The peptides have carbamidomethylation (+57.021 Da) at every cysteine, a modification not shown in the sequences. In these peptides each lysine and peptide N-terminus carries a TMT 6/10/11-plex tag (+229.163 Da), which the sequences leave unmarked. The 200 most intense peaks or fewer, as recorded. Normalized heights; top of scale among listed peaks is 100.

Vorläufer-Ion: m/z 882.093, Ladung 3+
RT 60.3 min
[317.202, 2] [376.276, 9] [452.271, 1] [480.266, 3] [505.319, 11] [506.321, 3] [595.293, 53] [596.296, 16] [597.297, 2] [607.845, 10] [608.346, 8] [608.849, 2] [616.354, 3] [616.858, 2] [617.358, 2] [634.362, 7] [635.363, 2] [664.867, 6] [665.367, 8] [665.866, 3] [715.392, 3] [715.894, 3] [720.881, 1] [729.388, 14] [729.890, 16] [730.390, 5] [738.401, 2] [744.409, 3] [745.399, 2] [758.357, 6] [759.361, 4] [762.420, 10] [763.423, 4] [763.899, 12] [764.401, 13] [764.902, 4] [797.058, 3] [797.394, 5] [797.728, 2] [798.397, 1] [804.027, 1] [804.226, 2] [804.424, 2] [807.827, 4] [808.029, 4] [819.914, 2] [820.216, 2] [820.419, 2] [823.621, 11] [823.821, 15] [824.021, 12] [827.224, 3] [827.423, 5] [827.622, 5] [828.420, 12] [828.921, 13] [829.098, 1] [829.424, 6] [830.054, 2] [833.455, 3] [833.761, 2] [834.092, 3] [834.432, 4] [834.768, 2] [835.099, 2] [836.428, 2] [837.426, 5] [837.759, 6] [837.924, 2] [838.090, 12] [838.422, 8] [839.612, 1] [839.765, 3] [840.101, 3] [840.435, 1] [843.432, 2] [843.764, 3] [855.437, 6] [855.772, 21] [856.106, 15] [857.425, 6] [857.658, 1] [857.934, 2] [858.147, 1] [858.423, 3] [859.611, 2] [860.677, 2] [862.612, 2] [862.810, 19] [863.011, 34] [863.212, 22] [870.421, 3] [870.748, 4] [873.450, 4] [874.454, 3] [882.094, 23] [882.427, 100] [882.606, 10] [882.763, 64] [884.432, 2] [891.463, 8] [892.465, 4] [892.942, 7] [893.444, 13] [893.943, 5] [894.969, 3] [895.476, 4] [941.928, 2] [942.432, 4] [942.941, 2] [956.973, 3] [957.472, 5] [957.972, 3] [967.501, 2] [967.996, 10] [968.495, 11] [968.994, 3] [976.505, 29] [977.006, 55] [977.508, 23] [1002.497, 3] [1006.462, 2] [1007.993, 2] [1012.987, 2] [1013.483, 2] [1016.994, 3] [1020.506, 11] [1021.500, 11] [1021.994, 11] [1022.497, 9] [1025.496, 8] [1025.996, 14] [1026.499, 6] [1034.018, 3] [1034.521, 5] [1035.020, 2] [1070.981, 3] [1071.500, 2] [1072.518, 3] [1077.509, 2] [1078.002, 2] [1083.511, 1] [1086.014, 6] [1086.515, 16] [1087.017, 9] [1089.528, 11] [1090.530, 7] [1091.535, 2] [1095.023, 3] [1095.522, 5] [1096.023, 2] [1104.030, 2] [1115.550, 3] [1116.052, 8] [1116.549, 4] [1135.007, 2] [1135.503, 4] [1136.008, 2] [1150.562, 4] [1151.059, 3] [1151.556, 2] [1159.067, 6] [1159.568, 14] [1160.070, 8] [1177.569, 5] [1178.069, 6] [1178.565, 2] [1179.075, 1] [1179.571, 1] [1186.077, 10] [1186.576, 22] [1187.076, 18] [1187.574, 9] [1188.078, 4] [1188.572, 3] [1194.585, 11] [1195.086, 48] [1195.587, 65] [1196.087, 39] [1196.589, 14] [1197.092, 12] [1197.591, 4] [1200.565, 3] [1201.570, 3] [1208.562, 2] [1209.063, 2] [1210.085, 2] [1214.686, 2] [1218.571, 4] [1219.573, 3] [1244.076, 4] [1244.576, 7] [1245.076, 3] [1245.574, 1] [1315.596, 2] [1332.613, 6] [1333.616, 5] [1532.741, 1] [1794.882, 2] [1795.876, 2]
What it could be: {"SYDYVKNES(ph)EEQEEK": 0.99}
Molecular formula: C103[13C]12H178N22[15N]3O43P | Theoretical neutral mass: 2643.2562 Da | Share of listed intensity explained: 40% | Cleavages seen: 14 of 14 | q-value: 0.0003 | Source protein: Trophozoite exported protein 1 (TEX1, Q6LFN2) | Species: Plasmodium falciparum | Order not fixed by the main ion series: none
Peak assignments:
977.006: y12-98^2+ iso1
595.293: b3
976.505: y12-98^2+
882.094: precursor^3+
977.508: y12-98^2+ iso2
729.890: b8^2+ iso1
596.296: b3 iso1
1025.996: y12^2+ iso1
729.388: b8^2+
764.401: b9-98^2+ iso1
828.921: b10-98^2+ iso1
893.444: b11-98^2+ iso1
763.899: b9-98^2+
828.420: b10-98^2+
505.319: y2
1021.500: b13-98^2+
1021.994: b13-98^2+ iso1
1020.506: y6
1089.528: y7-98
762.420: y4
607.845: b6^2+
376.276: y1
1022.497: b13-98^2+ iso2
891.463: y5
608.346: b6^2+ iso1
1025.496: y12^2+
665.367: b7^2+ iso1
1090.530: y7-98 iso1
634.362: y3
892.942: b11-98^2+
664.867: b7^2+
1026.499: y12^2+ iso2
829.424: a5
758.357: b4
857.425: b5
1332.613: y9-98
1086.014: b14-98^2+
1034.521: y13-98^2+ iso1
730.390: b8^2+ iso2
957.472: b12-98^2+ iso1
1333.616: y9-98 iso1
893.943: b11-98^2+ iso2
892.465: y5 iso1
1135.503: b14^2+ iso1
764.902: b9-98^2+ iso2
763.423: y4 iso1
1218.571: y8-98
942.432: b11^2+ iso1
895.476: y11-98^2+ iso1
759.361: b4 iso1
873.450: y5-18
1219.573: y8-98 iso1
480.266: b2
1002.497: y6-18
616.354: y3-18
1115.550: y14-98^2+
1034.018: y13-98^2+
744.409: y4-18
956.973: b12-98^2+
874.454: y5-18 iso1
957.972: b12-98^2+ iso2
894.969: y11-98^2+
665.866: b7^2+ iso2
506.321: y2 iso1
608.849: b6^2+ iso2
1035.020: y13-98^2+ iso2
941.928: b11^2+
745.399: y4-17
317.202: b1
635.363: y3 iso1
1091.535: y7-98 iso2
597.297: b3 iso2
617.358: y3-18 iso1
1135.007: b14^2+
942.941: b11^2+ iso2
1214.686: b6
1136.008: b14^2+ iso2
452.271: a2
720.881: b8-17^2+

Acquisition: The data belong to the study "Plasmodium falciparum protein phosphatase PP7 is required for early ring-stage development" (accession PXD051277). The sample was sourced from Plasmodium falciparum 3D7. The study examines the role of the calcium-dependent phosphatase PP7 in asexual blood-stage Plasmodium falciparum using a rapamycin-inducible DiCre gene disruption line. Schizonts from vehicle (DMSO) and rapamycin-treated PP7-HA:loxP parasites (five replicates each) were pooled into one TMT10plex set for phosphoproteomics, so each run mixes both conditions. Recorded for this sample: strain: 3D7 DiCre PP7-HA:loxP; material: schizonts (saponin-lysed parasite pellet); medium: RPMI 1640 with Albumax II in human erythrocytes; extract: SMOAC phosphopeptide enrichment, basic reversed-phase fractionation; tmt channels: vehicle (DMSO) vs rapamycin-induced PP7 disruption, 5 each; fraction: fraction 4. Peptides were generated by digestion with trypsin. The instrument in this experiment was Orbitrap Eclipse; ions were fragmented by CID.